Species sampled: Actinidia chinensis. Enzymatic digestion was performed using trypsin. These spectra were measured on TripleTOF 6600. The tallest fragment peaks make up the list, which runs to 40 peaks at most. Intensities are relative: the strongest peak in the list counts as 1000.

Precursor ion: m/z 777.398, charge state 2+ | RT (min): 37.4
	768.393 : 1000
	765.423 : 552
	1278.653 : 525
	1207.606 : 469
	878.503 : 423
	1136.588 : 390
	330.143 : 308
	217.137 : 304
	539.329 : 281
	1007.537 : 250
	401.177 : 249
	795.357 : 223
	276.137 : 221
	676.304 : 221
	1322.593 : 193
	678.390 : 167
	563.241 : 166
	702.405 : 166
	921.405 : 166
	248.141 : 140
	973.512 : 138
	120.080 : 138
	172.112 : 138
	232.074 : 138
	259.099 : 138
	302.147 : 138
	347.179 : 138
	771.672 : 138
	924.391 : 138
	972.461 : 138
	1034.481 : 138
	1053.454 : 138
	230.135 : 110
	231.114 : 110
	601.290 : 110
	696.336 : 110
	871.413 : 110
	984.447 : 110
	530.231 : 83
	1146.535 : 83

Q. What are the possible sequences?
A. QFAAEEISSMVLTK, 99%

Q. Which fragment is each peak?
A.
| m/z | ion |
|---|---|
| 678.390 | y6 |
| 765.423 | y7 |
| 878.503 | y8 |
| 1007.537 | y9 |
| 1136.588 | y10 |
| 1207.606 | y11 |
| 1278.653 | y12 |
| 276.137 | b2 |
| 676.304 | b6 |
| 330.143 | b3-NH3 |
| 401.177 | b4-NH3 |
| 530.231 | b5-NH3 |
| 248.141 | a2 |
| 768.393 | precursor-H2O++ |
| 120.080 | immonium F |